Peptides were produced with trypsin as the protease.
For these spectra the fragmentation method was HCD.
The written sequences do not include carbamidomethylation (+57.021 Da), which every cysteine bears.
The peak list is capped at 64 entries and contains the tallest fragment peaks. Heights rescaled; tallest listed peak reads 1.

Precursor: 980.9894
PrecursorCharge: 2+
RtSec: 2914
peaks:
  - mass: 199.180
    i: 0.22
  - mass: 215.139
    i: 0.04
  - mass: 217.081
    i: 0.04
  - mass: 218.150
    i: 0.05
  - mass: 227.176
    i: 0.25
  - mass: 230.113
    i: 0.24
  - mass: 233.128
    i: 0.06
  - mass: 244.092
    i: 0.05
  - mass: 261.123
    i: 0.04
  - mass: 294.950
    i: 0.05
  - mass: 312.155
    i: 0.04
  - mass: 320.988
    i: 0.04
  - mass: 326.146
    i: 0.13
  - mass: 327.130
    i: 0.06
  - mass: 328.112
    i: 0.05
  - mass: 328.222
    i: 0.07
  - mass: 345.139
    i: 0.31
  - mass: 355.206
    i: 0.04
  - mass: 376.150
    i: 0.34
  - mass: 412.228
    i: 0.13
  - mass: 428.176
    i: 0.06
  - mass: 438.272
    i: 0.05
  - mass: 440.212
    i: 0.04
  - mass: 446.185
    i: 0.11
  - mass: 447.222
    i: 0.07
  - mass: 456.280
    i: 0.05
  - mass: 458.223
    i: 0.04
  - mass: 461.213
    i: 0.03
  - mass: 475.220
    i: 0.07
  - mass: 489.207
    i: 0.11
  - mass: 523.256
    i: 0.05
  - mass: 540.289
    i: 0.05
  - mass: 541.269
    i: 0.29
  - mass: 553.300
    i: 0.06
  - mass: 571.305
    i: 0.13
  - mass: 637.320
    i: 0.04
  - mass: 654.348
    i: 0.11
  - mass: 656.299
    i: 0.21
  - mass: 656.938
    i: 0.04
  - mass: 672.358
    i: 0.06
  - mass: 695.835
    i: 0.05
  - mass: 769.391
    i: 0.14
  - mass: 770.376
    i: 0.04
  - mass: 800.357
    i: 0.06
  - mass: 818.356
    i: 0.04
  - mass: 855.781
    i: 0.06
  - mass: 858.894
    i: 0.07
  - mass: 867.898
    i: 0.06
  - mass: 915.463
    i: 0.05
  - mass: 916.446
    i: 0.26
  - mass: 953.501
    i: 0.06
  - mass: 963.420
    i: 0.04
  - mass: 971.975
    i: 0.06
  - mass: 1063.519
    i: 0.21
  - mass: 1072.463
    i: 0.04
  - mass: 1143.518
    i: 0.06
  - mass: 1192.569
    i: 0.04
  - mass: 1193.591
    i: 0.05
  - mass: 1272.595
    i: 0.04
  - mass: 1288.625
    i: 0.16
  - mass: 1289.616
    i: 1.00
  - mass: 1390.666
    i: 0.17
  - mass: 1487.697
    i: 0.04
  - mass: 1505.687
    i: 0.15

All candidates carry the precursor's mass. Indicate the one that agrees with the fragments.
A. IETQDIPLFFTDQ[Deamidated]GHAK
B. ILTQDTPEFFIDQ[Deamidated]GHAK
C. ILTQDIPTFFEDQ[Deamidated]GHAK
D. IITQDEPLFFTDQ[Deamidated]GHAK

ILTQDTPEFFIDQ[Deamidated]GHAK, choice B. The matched b and y ions number 5 for A, 19 for B, 13 for C and 13 for D.

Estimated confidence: 99%
Assignments: 199.18 [a2], 215.14 [int(LT)], 217.08 [int(DT)], 218.15 [y2], 227.18 [b2], 230.11 [int(TQ)], 244.09 [int(QD)], 327.13 [int(TQD-H2O)], 328.22 [b3], 345.14 [int(TQD)], 355.21 [y3], 412.23 [y4], 438.27 [b4-H2O], 446.19 [int(TQDT)], 456.28 [b4], 458.22 [int(LTQD)], 475.22 [int(TPEF)], 523.26 [y9-H2O^2], 541.27 [y5], 553.30 [b5-H2O], 571.31 [b5], 654.35 [b6-H2O], 656.30 [y6], 672.36 [b6], 695.84 [y12^2], 769.39 [y7], 858.89 [y15-H2O^2], 867.90 [y15^2], 916.45 [y8], 971.98 [parent-H2O^2], 1063.52 [y9], 1192.57 [b10], 1272.60 [y11-NH3], 1288.63 [b11-NH3], 1289.62 [y11], 1390.67 [y12], 1487.70 [y13-H2O], 1505.69 [y13]